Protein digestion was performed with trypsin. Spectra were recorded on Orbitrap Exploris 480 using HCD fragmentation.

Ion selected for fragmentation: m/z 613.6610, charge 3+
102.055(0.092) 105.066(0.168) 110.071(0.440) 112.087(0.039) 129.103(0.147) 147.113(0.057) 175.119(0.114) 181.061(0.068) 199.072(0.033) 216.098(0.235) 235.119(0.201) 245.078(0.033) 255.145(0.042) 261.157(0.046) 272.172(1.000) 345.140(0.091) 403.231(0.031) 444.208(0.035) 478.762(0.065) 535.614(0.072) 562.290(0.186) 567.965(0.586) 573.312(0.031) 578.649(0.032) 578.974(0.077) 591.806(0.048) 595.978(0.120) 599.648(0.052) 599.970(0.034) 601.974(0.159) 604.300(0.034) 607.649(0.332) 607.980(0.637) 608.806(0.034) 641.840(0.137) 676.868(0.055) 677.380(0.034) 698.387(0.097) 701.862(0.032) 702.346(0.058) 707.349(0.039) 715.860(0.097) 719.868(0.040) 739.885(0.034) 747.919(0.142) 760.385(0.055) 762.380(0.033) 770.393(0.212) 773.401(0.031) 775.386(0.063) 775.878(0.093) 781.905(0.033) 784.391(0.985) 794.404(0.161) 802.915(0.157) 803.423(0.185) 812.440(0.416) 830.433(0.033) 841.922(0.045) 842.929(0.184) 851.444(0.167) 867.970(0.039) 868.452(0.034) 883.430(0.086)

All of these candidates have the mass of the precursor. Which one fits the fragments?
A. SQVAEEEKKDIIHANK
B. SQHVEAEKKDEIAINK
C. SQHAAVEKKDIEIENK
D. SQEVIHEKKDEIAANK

D, i.e. SQEVIHEKKDEIAANK.

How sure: secure, 99%
Fragment annotation: 147.11 = y1, 261.16 = y2, 403.23 = y4, 760.39 = y7, 573.31 = y10^2, 641.84 = y11^2, 698.39 = y12^2, 747.92 = y13^2, 812.44 = y14^2, 216.10 = b2, 345.14 = b3, 444.21 = b4, 129.10 = y1-18, 199.07 = b2-17, 607.98 = parent-17^3, 102.06 = imm(E), 110.07 = imm(H)